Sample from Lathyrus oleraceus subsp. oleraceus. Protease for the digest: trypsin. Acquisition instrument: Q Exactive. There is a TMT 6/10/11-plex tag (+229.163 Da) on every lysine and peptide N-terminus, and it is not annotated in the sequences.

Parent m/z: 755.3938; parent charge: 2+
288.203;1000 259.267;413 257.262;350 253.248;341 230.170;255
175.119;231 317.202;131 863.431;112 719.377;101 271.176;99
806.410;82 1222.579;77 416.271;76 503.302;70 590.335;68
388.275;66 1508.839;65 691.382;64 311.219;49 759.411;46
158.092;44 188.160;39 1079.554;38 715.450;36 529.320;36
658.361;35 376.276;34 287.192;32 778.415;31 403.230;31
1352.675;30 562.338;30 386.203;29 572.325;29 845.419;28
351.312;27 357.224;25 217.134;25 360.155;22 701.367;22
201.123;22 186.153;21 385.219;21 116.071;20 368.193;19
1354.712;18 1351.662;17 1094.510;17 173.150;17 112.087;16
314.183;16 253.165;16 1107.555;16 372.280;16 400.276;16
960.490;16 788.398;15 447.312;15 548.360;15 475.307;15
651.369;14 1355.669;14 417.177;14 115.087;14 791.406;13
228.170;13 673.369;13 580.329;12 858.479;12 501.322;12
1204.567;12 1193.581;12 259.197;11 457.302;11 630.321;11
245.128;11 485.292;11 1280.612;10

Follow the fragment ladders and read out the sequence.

The 2+ precursor at m/z 755.3938 corresponds to a neutral mass of 1508.773 Da.

From the C-terminus, the y series, with water plus one proton (19.018) as its origin:
y1 175.119: +156.101 = R
y2 288.203: +113.084 = L/I
y3 403.230: +115.027 = maybe D
y(n) 791.406: +388.176 = an open gap
y(n) 1094.510: +303.104 = an open gap
y(n) 1193.581: +99.071 = V
Intact peptide (MH+) less the final y ion: 316.20 = S with the terminal +229.16

b ladder, starting at 1.007 for a proton, read from the N-terminus:
b1 317.202: +316.195 = S with the terminal +229.16
b2 416.271: +99.069 = V
b3 503.302: +87.031 = S
b4 590.335: +87.033 = S
b5 719.377: +129.042 = E
b6 806.410: +87.033 = S
b7 863.431: +57.021 = G
b8 960.490: +97.059 = P
b9 1107.555: +147.065 = F
b10 1222.579: +115.024 = maybe D
Gap from the last b ion to MH+ - H2O: 269.19 = a mass that would fit L/I + R

Reading, N- to C-terminus: SVSSESGPF{115.024}LR (unresolved stretches are given as masses). L stands for leucine or isoleucine, which have the same mass.

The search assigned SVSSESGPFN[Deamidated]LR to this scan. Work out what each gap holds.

- N[Deamidated]: calculated 115.027, observed 115.024
Whole peptide: calculated 1508.767 Da, measured 1508.773.

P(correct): 99%
Ion assignments:
ion	m/z
imm. R-17	112.087
y1-17	158.092
y1	175.119
internal-PF-28	217.134
whole tag	230.170
internal-PF	245.128
y2-17	271.176
y2	288.203
b1	317.202
internal-PFN[Deamidated]	360.155
y3-18	385.219
y3-17	386.203
a2	388.275
y3	403.230
b2	416.271
internal-GPFN[Deamidated]	417.177
a3	475.307
b3-18	485.292
b3	503.302
a4	562.338
b4-18	572.325
b4	590.335
y5-17	630.321
a5	691.382
b5-18	701.367
b5	719.377
a6	778.415
b6-18	788.398
y7	791.406
b6	806.410
b7-18	845.419
b7	863.431
b8	960.490
a9	1079.554
y10	1094.510
b9	1107.555
y11	1193.581
b10-18	1204.567
b10	1222.579